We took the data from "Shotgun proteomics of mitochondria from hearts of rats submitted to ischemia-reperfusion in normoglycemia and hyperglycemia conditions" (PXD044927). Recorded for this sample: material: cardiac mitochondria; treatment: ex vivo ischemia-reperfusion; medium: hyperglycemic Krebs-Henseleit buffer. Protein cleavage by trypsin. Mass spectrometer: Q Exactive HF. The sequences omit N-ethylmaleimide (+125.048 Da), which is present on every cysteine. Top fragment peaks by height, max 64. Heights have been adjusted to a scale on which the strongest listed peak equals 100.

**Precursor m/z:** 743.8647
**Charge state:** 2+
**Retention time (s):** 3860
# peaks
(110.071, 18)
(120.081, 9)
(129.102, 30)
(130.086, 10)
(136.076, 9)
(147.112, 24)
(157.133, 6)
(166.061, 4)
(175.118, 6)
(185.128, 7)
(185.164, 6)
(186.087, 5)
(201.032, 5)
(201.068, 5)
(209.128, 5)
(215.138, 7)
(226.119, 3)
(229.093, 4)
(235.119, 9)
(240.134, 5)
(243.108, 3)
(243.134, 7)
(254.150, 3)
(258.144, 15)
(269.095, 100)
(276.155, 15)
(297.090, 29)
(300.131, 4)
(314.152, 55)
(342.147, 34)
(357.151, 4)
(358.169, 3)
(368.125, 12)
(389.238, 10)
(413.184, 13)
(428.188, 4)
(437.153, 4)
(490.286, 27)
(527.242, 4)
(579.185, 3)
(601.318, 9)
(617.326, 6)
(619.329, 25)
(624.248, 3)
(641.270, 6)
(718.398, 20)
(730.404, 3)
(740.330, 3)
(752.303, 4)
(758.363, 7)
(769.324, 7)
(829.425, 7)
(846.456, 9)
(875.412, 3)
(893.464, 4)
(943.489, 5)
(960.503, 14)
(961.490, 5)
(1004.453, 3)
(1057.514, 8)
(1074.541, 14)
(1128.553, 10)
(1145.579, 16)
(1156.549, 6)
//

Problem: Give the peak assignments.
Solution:
147.112  y1
276.155  y2
389.238  y3
490.286  y4
619.329  y5
718.398  y6
846.456  y7
960.503  y8
1074.541  y9
1145.579  y10
342.147  b2
413.184  b3
641.270  b5
769.324  b6
129.102  y1-18
130.086  y1-17
258.144  y2-18
601.318  y5-18
829.425  y7-17
1057.514  y9-17
1128.553  y10-17
624.248  b5-17
752.303  b6-17
201.068  a1
314.152  a2
157.133  internal IA-28
185.128  internal IA
186.087  internal AN
215.138  internal TL
229.093  internal NN
243.108  internal NQ
243.134  internal LE
300.131  internal ANN
357.151  internal NNQ
428.188  internal ANNQ

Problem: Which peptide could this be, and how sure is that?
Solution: CIANNQVETLEK (prob. 0.99)

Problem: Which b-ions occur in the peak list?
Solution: b2, b3, b5 and b6.